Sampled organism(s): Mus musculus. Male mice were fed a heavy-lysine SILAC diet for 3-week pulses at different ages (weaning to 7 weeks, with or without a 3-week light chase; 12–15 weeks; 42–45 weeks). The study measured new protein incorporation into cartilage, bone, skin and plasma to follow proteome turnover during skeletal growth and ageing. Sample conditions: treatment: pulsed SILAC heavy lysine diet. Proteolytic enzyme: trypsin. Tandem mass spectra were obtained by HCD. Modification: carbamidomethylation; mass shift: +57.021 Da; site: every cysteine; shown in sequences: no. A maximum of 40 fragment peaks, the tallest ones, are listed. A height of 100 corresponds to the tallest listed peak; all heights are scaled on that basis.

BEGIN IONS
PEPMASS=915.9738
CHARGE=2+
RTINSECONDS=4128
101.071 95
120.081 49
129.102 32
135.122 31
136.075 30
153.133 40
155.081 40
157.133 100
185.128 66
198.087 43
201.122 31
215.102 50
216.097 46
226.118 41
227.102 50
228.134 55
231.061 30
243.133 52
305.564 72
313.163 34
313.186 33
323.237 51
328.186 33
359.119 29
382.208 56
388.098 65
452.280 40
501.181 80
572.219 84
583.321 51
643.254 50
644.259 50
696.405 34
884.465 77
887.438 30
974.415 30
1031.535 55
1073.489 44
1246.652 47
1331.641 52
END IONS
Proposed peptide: LNEDLGDSLDSVEALLK (0.60)
Annotation: 129.102 [y1-H2O], 228.134 [b2], 1246.652 [y12]